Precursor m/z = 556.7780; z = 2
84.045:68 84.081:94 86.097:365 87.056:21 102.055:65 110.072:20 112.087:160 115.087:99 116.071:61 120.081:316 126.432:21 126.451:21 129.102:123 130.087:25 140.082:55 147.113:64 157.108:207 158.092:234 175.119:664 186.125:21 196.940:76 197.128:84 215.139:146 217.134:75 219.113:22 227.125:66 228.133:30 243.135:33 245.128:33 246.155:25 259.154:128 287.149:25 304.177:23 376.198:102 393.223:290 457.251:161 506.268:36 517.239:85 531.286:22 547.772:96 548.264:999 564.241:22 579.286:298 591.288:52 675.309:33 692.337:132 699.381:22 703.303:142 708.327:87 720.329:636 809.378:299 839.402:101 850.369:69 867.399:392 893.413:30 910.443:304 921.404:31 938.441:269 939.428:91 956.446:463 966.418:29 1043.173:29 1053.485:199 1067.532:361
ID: RFTEGEFAR (0.99)
Modifications: none; Calculated monoisotopic mass: 1111.5411 Da; Matched intensity: 72%; Backbone bonds with an ion: 8 of 8; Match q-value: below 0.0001
Ion assignments: precursor-NH3++ 548.264, y1 175.119, b6 720.329, y8 956.446, b7 867.399, imm(F) 120.081, a8 910.443, y7 809.378, y5 579.286, y3 393.223, b8 938.441, y1-NH3 158.092, y1-H2O 157.108, imm(R-NH3) 112.087, b6-NH3 703.303, a6 692.337, y3-NH3 376.198, a7 839.402, precursor-H2O++ 547.772, y8-NH3 939.428, y6 708.327, b4-NH3 517.239, b7-NH3 850.369, imm(E-H2O) 84.045, imm(E) 102.055, b5 591.288, b8-NH3 921.404, y2 246.155, b2-NH3 287.149, b2 304.177, FA internal 219.113

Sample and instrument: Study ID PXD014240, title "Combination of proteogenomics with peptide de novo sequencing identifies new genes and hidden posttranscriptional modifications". Sample: Sordaria macrospora. Sample details: strain: R19027 (wild type); genotype: wild type; genome: PRJNA391581; material: mycelium; time: 7 days; medium: BMM liquid medium; method: trypsin digestion, pH 8. Digested with trypsin.